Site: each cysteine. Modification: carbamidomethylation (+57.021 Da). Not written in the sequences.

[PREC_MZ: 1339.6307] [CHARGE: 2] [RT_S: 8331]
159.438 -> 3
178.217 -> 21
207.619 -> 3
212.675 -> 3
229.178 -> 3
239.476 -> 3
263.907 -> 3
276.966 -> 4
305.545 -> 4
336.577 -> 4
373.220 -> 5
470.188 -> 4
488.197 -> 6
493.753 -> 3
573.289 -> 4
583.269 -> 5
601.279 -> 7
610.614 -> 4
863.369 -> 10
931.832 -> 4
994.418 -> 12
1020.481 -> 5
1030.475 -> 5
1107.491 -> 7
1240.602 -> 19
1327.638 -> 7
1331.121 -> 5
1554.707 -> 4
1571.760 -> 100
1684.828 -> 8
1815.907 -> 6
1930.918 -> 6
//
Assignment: SPSTDIFDMIPFSPISHQSSMPTR (confidence 0.90)
Molecular formula: C117H180N30O38S2
Theoretical neutral mass: 2677.2516 Da
Mass error: -1.8 ppm
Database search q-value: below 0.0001
Taxon: Homo sapiens
Order taken from the database: S1-D5, P11-F12, P14-I15, S16-M21, P22-R24
Marked peaks:
mz,ion
373.22,y3+
1030.48,y9+
1240.60,y11+
1327.64,y12+
1571.76,y14+
1684.83,y15+
1815.91,y16+
1930.92,y17+
488.20,b5+
601.28,b6+
863.37,b8+
994.42,b9+
1107.49,b10+
573.29,y5-H2O+
1554.71,y14-NH3+
470.19,b5-H2O+
583.27,b6-H2O+
1331.12,prec-NH3++

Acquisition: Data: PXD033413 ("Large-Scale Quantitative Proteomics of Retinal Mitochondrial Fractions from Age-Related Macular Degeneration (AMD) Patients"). Biological source: Homo sapiens. Sample details: material: retinal pigment epithelium, organelle-enriched fraction; clinical group: no AMD (Minnesota Grading System stage 1). Protease for the digest: trypsin. The experiment used Orbitrap Fusion Lumos as its mass spectrometer.